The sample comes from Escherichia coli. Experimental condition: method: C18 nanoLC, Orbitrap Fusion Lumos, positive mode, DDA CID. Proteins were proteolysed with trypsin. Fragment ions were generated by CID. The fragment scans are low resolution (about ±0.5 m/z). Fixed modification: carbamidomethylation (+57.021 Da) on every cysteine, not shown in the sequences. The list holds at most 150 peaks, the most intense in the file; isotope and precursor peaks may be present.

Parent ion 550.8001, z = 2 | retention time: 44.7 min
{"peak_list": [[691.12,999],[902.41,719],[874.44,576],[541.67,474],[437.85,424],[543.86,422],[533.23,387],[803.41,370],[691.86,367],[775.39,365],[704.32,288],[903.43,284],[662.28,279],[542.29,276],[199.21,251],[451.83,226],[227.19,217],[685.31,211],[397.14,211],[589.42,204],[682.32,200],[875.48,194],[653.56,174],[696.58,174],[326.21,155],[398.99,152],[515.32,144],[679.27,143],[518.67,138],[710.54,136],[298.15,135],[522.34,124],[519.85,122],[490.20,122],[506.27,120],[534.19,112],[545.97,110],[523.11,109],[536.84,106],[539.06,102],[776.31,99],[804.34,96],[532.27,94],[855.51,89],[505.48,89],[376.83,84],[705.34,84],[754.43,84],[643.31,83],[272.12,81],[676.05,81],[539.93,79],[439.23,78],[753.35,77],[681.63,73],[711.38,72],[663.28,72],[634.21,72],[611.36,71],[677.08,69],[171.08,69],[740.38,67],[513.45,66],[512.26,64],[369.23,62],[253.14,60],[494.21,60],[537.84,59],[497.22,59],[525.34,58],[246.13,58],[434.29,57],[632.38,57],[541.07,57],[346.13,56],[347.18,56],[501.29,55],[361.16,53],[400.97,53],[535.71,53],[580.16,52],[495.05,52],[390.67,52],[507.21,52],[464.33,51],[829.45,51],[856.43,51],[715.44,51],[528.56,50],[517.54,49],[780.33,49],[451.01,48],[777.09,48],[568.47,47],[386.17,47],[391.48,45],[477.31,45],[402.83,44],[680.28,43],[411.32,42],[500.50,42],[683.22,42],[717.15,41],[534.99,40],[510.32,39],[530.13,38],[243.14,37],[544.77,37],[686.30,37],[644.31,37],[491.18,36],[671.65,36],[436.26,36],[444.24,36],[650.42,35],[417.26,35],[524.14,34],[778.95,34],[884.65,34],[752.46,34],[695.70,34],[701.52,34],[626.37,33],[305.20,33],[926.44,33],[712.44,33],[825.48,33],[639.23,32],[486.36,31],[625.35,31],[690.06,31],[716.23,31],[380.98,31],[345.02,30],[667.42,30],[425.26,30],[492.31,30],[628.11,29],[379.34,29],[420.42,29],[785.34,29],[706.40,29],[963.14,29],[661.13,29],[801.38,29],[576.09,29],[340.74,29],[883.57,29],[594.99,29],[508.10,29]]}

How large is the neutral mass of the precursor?
With 1.00728 as the proton mass, (m/z − 1.00728) × 2 = 1099.586 Da.

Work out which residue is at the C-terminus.
R = arginine.

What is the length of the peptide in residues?
Residue count: 10.

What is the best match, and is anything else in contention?
* VVVVDVEDAR - 0.99

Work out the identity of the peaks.
199.21: b2; 246.13: y2; 298.15: b3; 361.16: y3; 379.34: b4-H2O; 397.14: b4; 451.83: y8 2+; 490.20: y4; 491.18: y4 isotope; 512.26: b5; 541.67: precursor-H2O 2+; 589.42: y5; 611.36: b6; 704.32: y6; 705.34: y6 isotope; 740.38: b7; 803.41: y7; 804.34: y7 isotope; 855.51: b8; 856.43: b8 isotope; 902.41: y8; 903.43: y8 isotope; 926.44: b9

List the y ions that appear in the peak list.
y2, y3, y4, y5, y6, y7 and y8.

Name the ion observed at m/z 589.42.
The ion y5 gives the peak at m/z 589.42; it corresponds to the last 5 residues (VEDAR), charge 1+.

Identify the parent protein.
Flagellar protein FliO (fliO, P22586), residues 68 to 77.